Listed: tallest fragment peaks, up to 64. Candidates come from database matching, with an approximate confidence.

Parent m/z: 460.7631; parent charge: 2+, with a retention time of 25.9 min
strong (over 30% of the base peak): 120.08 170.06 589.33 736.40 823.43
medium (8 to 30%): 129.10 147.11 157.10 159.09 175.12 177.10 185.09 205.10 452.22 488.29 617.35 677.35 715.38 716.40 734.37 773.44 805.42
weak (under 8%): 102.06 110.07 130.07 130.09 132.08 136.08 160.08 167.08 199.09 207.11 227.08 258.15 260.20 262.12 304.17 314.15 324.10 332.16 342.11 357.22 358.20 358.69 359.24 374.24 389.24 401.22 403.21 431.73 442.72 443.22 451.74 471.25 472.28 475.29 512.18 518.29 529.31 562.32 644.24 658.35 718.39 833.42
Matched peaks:
y1: 147.11
y2: 260.20
y3: 389.24
y5: 617.35
y7: 773.44
b2: 205.10
b3: 304.17
y1-H2O: 129.10
y1-NH3: 130.09
a2: 177.10
immonium E: 102.06
immonium F: 120.08
Candidates, best first:
* FGVVEELK - 0.90
Formula: C43H69N9O13 | Calculated mass: 919.5015 Da | Bonds covered: 6 of 7 | Precursor neutral mass: 919.512 Da

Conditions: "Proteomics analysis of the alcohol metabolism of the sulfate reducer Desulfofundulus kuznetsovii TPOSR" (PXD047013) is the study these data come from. The material is from Desulfofundulus sp. TPOSR. Conditions of this sample: strain: TPOSR (DSM 110707); genome: GCF_011393055.1; material: cells; treatment: lactate (20 mM) as electron donor; time: mid-exponential phase. Protease used: trypsin. For these measurements the instrument was Orbitrap Exploris 480 and fragmentation was done by HCD.